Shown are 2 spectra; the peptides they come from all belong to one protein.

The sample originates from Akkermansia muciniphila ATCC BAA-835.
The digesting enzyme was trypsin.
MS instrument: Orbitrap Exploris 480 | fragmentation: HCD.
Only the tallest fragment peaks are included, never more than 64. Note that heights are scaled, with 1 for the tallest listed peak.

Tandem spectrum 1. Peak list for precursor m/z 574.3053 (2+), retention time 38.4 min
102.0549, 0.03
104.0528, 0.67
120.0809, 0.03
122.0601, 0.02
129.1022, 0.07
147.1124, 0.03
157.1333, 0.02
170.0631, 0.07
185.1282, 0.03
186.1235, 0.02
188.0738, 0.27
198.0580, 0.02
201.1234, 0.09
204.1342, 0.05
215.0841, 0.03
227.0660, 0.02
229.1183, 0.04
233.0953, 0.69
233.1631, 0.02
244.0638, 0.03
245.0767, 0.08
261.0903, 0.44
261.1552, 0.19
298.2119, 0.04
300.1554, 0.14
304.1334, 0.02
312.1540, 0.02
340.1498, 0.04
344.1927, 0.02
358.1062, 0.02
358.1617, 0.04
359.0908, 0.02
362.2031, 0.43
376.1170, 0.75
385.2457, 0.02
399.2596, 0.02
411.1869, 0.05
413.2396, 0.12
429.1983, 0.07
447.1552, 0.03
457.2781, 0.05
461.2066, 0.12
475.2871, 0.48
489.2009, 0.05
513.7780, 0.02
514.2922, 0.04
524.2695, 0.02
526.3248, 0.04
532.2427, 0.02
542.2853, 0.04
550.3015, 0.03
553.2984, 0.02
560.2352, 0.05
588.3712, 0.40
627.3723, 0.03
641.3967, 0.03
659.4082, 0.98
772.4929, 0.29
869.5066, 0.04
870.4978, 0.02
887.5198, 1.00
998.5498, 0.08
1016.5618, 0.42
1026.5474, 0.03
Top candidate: MEDIAILTGGK
Est. probability: 99%
Lower-ranked matches: none close
Ion assignments: imm. E (102.0549), imm. M (104.0528), y1-H2O (129.1022), y1 (147.1124), int. IA-CO (157.1333), int. IA (185.1282), y2-H2O (186.1235), int. DI-CO (201.1234), y2 (204.1342), int. ED-H2O (227.0660), int. DI (229.1183), a2 (233.0953), int. ED (245.0767), b2 (261.0903), y3 (261.1552), int. IAI (298.2119), int. DIA (300.1554), int. EDI-H2O (340.1498), y4-H2O (344.1927), b3-H2O (358.1062), int. EDI (358.1617), y4 (362.2031), b3 (376.1170), int. ILTG (385.2457), int. AILT (399.2596), int. DIAI (413.2396), int. EDIA (429.1983), y5-H2O (457.2781), a4 (461.2066), y5 (475.2871), b4 (489.2009), a5 (532.2427), b5 (560.2352), y6 (588.3712), y7-H2O (641.3967), y7 (659.4082), y8 (772.4929), y9-H2O (869.5066), y9-NH3 (870.4978), y9 (887.5198), y10-H2O (998.5498), y10 (1016.5618)

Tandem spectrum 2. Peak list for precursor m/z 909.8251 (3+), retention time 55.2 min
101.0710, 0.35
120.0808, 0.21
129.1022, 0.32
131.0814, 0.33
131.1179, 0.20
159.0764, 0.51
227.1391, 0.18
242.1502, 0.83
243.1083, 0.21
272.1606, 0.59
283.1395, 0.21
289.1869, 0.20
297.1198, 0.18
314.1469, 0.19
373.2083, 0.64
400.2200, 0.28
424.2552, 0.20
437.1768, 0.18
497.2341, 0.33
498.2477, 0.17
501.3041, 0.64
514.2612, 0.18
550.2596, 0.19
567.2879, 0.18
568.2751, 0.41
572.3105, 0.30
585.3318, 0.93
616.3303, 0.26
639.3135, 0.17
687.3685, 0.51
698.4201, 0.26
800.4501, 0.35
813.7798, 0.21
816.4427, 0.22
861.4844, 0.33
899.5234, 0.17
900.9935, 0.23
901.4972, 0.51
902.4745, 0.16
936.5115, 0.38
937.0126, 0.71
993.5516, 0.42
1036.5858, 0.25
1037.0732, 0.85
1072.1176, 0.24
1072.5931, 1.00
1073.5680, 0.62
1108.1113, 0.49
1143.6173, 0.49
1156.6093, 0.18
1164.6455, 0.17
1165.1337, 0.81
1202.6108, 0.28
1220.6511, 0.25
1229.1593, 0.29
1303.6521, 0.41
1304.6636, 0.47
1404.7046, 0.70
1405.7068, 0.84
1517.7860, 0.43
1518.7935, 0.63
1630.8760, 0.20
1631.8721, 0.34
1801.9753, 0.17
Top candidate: SALQNAASIAGLLLTTEC[Propionamide]VIADKPEK
Est. probability: 90%
Lower-ranked matches: none close
Ion assignments: imm. Q (101.0710), y1-H2O (129.1022), a2 (131.0814), b2 (159.0764), y4-H2O++ (242.1502), int. QN (243.1083), b3 (272.1606), int. QNA (314.1469), y3 (373.2083), b4 (400.2200), b5-NH3 (497.2341), y4 (501.3041), b5 (514.2612), b6-H2O (567.2879), b6-NH3 (568.2751), y5 (616.3303), b7-NH3 (639.3135), y6 (687.3685), y7 (800.4501), y8 (899.5234), y16++ (900.9935), y17++ (936.5115), y17++ isotope (937.0126), y9 (1073.5680), y10 (1202.6108), y11 (1303.6521), y11 isotope (1304.6636), y12 (1404.7046), y12 isotope (1405.7068), y13 (1517.7860), y13 isotope (1518.7935), y14 (1630.8760), y14 isotope (1631.8721)

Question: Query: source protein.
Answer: Chaperonin GroEL (groEL, B2UKV8).

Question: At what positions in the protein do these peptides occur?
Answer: MEDIAILTGGK (288-298), SALQNAASIAGLLLTTECVIADKPEK (501-526).

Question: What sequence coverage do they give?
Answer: 37 of 550 residues covered (7%).